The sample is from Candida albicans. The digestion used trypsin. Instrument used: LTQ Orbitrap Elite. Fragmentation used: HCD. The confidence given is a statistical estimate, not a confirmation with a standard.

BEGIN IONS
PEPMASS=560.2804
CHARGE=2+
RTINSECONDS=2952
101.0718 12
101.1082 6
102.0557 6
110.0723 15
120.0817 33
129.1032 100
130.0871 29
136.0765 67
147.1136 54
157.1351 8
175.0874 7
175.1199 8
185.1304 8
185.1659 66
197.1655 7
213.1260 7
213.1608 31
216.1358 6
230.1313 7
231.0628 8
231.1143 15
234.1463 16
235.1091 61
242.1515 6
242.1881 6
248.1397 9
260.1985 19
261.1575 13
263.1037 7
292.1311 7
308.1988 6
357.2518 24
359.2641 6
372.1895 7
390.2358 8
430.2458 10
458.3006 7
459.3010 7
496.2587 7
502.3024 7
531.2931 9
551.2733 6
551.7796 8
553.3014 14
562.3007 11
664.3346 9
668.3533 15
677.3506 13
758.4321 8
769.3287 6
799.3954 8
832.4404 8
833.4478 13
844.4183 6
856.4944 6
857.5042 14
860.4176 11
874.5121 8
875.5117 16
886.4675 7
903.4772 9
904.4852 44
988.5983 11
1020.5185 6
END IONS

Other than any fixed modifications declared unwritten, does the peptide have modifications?
No modification to report.

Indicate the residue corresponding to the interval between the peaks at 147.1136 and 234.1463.
The peaks are 87.0327 apart, matching serine (S) with residue mass 87.0320.

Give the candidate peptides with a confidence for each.
QFYQYGVSK
Estimated confidence: high
Also possible: none found

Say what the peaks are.
147.1136 y1
234.1463 y2
390.2358 y4
553.3014 y5
844.4183 y7
129.1032 y1-H2O
130.0871 y1-NH3
216.1358 y2-H2O
664.3346 y6-NH3
769.3287 b6-H2O
101.0718 a1
248.1397 a2
551.2733 prec-H2O²⁺
101.1082 imm(K)
120.0817 imm(F)
136.0765 imm(Y)
551.7796 prec-H2O²⁺ M+1

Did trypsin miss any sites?
No.

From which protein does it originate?
DUF1682 family protein (CAALFM_C207010WA, A0A1D8PHU4), residues 82 to 90.

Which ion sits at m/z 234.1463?
m/z 234.1463 is assigned as y2, that is, the last 2 residues (SK), charge 1+.

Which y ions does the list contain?
y1, y2, y4, y5 and y7.